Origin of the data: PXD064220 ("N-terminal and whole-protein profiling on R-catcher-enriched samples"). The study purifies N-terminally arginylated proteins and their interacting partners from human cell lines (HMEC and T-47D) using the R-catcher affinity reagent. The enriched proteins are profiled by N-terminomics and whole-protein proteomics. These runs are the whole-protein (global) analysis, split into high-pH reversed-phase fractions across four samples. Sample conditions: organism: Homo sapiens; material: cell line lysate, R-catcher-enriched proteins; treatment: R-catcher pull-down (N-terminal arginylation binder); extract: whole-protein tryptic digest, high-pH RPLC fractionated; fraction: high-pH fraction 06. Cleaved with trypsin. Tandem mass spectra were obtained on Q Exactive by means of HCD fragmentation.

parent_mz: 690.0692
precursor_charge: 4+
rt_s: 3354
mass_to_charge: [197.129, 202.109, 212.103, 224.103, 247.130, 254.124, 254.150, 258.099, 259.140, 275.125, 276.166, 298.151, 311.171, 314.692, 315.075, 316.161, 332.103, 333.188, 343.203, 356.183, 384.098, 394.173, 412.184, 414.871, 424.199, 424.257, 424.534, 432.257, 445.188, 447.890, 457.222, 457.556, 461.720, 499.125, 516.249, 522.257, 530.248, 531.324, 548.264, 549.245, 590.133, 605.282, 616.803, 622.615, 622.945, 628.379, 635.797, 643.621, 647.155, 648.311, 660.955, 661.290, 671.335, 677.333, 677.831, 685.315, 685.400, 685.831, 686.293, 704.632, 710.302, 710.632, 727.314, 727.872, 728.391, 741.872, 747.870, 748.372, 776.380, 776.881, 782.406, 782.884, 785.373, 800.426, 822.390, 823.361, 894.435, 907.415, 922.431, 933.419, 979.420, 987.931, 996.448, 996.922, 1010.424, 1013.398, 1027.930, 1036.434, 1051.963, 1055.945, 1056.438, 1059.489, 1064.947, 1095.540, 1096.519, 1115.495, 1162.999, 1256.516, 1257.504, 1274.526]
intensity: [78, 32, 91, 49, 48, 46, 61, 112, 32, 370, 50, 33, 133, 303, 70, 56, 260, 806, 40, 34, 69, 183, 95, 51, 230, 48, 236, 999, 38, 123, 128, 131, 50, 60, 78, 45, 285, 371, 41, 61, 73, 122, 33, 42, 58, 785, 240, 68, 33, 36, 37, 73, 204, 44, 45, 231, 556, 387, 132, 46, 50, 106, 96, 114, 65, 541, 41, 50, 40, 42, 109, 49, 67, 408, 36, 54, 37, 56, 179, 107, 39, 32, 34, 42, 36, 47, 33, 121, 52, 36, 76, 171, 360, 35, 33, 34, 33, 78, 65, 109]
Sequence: unknown
Observed mass: 2756.248 Da